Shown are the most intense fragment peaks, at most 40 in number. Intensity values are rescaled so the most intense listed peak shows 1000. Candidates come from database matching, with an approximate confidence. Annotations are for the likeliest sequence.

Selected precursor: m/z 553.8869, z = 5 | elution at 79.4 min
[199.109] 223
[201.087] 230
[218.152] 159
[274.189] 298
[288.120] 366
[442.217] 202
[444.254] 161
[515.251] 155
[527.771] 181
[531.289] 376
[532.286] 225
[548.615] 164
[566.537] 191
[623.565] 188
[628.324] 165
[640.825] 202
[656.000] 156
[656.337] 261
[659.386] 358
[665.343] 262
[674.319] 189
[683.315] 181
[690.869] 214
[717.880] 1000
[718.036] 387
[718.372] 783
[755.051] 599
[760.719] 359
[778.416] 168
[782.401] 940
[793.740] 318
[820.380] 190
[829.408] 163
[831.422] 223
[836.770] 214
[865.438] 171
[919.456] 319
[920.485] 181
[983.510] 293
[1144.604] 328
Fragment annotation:
y(2) +VR 274.189
y(4) +QE 531.289
y(5) +K 659.386
y(7) 2+ +EV 444.254
y(9) +EQ 1144.604
y(11) 2+ +HV 690.869
y(15) 2+ 919.456
y(16) 2+ +K 983.510
y(16) 3+ 656.000
y(18) 3+ +SV 718.036
y(19) 3+ +Q 760.719
y(20) 3+ +V 793.740
y(21) 3+ +E 836.770
b(22) 3+ 831.422
y(12)-NH3 2+ 717.880
b(8)-H2O 782.401
int(AE) 201.087
int(SAE) 288.120
int(KEEQ) 515.251
y(16) 3+ iso1 656.337
y(18) 3+ iso1 718.372
Top hit: VSAEVQSVKEEQAHVEQEVKQEVR
Conf.: 99%
Mods: none
Formula: C116H193N35O43
Calculated mass: 2764.3992 Da
Error: -0.4 ppm
Bonds covered: 12 of 23
Source protein: Macrophage scavenger receptor types I and II (Msr1, P30204)
Taxon: Mus musculus

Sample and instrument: Organism: Mus musculus. Enzymatic digestion was performed using trypsin. Mass spectrometer: Orbitrap Exploris 480. Fragmentation method: HCD.